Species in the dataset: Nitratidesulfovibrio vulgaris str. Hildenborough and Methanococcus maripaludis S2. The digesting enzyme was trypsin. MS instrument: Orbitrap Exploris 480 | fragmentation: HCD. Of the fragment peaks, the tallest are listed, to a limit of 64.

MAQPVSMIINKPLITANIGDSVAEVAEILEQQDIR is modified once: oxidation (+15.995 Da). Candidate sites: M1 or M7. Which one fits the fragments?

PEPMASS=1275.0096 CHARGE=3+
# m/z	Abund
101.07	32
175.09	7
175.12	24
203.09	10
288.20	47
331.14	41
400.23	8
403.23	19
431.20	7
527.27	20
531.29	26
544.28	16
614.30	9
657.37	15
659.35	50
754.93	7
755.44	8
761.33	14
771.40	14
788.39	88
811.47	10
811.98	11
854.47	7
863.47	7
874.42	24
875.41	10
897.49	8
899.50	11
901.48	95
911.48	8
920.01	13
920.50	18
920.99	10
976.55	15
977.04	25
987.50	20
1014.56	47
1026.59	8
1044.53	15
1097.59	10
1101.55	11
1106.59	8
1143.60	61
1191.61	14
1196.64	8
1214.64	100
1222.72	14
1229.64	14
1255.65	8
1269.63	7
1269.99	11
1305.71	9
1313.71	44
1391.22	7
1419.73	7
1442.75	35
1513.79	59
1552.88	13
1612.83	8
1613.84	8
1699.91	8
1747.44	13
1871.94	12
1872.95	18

Placement on M7 fits b2 at 203.09, b3 at 331.14 and b5 at 527.27; placement on M1 does not. The site turns out to be M7: MAQPVSM[Oxidation]IINKPLITANIGDSVAEVAEILEQQDIR.

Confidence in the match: very high, 99%
Peak labels:
101.07 imm Q
175.09 a2
175.12 y1
203.09 b2
288.20 y2
331.14 b3
403.23 y3
431.20 internal PVSM[Oxidation]
527.27 b5
531.29 y4
544.28 internal PVSM[Oxidation]I
614.30 b6
657.37 internal PVSM[Oxidation]II
659.35 y5
761.33 b7
788.39 y6
874.42 b8
901.48 y7
920.01 b17(2+)
920.50 b17(2+) iso1
976.55 b18(2+)
977.04 b18(2+) iso1
987.50 b9
1014.56 y8
1101.55 b10
1143.60 y9
1196.64 y10-H2O
1214.64 y10
1229.64 b11
1255.65 b24(2+)
1313.71 y11
1442.75 y12
1513.79 y13
1871.94 y17
1872.95 y17 iso1